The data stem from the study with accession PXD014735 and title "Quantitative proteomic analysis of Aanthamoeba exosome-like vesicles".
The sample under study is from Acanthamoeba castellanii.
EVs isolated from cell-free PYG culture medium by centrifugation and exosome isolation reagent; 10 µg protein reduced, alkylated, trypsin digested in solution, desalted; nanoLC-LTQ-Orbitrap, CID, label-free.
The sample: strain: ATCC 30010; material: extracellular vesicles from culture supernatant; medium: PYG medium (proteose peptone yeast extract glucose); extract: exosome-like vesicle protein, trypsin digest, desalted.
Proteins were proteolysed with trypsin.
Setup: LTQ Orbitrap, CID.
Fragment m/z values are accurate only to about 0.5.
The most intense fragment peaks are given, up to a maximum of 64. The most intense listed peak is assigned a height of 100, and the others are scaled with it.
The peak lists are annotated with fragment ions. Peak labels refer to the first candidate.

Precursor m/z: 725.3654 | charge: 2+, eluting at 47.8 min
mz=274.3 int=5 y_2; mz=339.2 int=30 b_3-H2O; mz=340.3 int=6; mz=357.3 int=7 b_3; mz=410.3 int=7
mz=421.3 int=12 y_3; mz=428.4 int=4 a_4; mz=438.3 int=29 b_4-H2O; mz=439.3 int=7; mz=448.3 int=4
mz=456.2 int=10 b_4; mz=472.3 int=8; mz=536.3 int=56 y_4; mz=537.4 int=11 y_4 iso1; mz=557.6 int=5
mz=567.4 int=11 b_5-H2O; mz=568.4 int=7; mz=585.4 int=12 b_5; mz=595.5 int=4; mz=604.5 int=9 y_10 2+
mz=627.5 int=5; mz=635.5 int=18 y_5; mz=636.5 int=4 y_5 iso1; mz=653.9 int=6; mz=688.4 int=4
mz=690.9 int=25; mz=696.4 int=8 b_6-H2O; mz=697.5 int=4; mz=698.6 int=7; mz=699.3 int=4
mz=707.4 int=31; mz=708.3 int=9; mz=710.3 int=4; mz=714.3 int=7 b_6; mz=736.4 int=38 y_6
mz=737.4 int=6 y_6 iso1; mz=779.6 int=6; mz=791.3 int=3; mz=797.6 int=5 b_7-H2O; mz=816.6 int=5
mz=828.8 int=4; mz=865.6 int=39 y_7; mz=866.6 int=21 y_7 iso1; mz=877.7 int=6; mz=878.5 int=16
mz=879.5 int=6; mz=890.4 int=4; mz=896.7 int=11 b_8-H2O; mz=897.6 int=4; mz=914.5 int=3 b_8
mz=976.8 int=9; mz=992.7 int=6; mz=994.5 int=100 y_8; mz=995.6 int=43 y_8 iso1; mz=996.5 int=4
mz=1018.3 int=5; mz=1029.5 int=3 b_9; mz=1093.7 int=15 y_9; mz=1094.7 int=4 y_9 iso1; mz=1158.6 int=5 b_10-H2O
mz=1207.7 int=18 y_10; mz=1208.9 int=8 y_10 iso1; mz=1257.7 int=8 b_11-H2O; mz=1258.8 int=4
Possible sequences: {"ELNVEETVDFVR": "confident"}
Modifications: none
Molecular formula: C63H100N16O23
Monoisotopic mass: 1448.7147 Da
Precursor error: +1.1 ppm
Matched intensity: 71%
Protein match: Proteasome subunit beta (ACA1_057790, L8GX50)
Position in protein: 188-199
Protein's organism: Acanthamoeba castellanii
Termini: one end was not made by the enzyme
Order taken from the database: E1-L2, V11-R12